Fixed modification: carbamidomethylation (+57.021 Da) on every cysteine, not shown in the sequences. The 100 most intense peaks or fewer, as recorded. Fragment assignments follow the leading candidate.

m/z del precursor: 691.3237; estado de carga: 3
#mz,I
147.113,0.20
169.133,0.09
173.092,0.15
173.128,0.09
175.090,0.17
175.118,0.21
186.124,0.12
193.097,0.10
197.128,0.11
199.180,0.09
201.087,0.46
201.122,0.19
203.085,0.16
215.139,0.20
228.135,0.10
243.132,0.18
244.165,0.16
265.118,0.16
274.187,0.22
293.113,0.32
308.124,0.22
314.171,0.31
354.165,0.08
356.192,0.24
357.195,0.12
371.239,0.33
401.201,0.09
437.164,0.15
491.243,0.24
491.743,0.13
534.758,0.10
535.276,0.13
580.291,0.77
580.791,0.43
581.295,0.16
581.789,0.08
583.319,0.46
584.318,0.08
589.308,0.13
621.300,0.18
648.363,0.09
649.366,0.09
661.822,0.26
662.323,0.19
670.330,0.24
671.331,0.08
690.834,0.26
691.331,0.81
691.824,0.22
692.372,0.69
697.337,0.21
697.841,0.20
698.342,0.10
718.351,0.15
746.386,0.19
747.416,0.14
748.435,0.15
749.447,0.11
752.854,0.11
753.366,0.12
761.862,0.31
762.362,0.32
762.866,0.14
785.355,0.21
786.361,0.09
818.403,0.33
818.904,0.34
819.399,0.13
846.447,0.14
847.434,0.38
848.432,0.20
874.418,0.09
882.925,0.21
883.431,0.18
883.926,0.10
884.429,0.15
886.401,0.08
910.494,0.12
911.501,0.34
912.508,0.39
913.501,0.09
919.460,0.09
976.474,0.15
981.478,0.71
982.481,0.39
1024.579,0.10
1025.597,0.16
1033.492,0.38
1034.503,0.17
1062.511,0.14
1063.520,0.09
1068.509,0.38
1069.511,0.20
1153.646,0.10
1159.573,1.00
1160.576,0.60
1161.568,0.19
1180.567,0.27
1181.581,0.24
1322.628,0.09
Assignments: 175.118 (y1), 274.187 (y2), 308.124 (b3), 314.171 (LEA internal), 437.164 (b4), 580.291 (y9^2), 580.791 (y9^2 13C), 581.295 (y9^2 13C2), 589.308 (y4), 661.822 (y10^2), 662.323 (y10^2 13C), 697.337 (y11^2), 697.841 (y11^2 13C), 698.342 (y11^2 13C2), 718.351 (y5), 752.854 (y12-H2O^2), 761.862 (y12^2), 762.362 (y12^2 13C), 762.866 (y12^2 13C2), 818.403 (y13^2), 818.904 (y13^2 13C), 819.399 (y13^2 13C2), 846.447 (y6), 874.418 (y14-NH3^2), 882.925 (y14^2), 883.431 (y14^2 13C), 883.926 (y14^2 13C2), 884.429 (y14^2 13C3), 1062.511 (y8), 1063.520 (y8 13C), 1159.573 (y9), 1160.576 (y9 13C), 1322.628 (y10)
Possible peptides: {"SGYELEAYPSEKEWEVR": "secure"}
Molecular formula: C93H134N22O32 | Matched intensity: 37% | Bonds covered: 12 of 16 | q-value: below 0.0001 | Protein match: Glutathione synthetase (100119189, A0A7M7QND2) | Residues: 271-287 | Protein's organism: Nasonia vitripennis | Residues whose order the peaks leave open: S1-Y3, S10-E11, W14-E15
Probable second peptide in the scan: AMFGETYPDPVR [z=2] - 203.085 (b2), 371.239 (y3), 583.319 (y5), 746.386 (y6), 847.434 (y7), 976.474 (y8), 1033.492 (y9), 1180.567 (y10)

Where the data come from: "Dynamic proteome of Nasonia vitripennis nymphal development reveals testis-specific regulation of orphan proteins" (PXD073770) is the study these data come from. Material from Nasonia vitripennis was analysed. Peptides were produced with trypsin as the protease. The spectra were recorded on Q Exactive HF.